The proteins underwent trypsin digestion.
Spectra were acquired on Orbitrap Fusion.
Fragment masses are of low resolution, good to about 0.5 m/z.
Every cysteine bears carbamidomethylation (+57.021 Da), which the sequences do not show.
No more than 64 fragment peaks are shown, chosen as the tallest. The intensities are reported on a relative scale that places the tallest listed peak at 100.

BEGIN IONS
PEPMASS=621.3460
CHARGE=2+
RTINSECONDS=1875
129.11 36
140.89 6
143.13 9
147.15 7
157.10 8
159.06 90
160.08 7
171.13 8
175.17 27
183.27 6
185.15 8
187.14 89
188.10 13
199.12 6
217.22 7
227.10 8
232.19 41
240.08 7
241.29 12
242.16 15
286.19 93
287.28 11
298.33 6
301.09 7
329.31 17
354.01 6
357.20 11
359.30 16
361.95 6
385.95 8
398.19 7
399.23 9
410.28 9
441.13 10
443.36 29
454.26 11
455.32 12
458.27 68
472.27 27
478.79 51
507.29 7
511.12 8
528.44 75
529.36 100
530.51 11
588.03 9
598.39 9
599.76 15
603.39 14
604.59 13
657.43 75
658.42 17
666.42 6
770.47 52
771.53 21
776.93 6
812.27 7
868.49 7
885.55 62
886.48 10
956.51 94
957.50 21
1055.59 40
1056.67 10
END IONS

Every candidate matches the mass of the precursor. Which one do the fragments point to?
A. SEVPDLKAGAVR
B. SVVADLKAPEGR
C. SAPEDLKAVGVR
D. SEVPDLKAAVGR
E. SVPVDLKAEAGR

B, i.e. SVVADLKAPEGR.

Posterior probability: 0.99
Labelled peaks: 157.10 y1-H2O, 159.06 a2, 175.17 y1, 187.14 b2, 232.19 y2, 286.19 b3, 329.31 y6++ or a4, 357.20 b4, 385.95 y7++, 443.36 y8++, 454.26 b5-H2O, 458.27 y4, 472.27 b5, 478.79 y9++, 528.44 y10++, 529.36 y5, 530.51 y5 13C, 657.43 y6, 658.42 y6 13C, 770.47 y7, 771.53 y7 13C, 868.49 y8-NH3, 885.55 y8, 886.48 y8 13C, 956.51 y9, 957.50 y9 13C, 1055.59 y10, 1056.67 y10 13C